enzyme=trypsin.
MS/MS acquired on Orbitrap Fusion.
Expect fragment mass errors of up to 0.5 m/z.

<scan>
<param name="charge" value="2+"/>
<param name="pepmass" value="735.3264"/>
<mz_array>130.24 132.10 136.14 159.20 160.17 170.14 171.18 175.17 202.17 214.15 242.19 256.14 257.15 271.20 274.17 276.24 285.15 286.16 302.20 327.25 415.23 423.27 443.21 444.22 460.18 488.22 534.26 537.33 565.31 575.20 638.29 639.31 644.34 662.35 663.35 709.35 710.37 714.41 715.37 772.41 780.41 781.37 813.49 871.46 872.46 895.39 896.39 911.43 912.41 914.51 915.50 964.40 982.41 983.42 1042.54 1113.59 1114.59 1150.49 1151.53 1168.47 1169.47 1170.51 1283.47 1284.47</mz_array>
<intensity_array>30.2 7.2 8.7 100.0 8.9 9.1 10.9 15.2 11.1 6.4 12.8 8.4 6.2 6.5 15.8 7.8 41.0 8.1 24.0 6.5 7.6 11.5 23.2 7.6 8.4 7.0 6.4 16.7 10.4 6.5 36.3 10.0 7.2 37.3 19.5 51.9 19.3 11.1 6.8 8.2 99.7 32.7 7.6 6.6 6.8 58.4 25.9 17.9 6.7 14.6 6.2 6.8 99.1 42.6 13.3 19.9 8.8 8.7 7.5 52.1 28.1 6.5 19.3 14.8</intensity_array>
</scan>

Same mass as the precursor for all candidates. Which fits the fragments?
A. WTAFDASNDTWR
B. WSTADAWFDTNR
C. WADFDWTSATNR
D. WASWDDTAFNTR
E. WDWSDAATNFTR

WDWSDAATNFTR, choice E. The matched b and y ions number 3 for A, 3 for B, 2 for C, 5 for D and 14 for E.

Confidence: secure
What each peak is: 780.41: y7, 982.41: y9, 895.39: y8, 1168.47: y10, 709.35: y6, 983.42: y9 M+1, 638.29: y5, 781.37: y7 M+1, 1169.47: y10 M+1, 896.39: y8 M+1, 302.20: b2, 710.37: y6 M+1, 1283.47: y11, 537.33: y4, 274.17: a2, 175.17: y1, 1284.47: y11 M+1, 423.27: y3, 639.31: y5 M+1, 1150.49: y10-H2O, 460.18: a3, 276.24: y2, 488.22: b3, 964.40: y9-H2O, 575.20: b4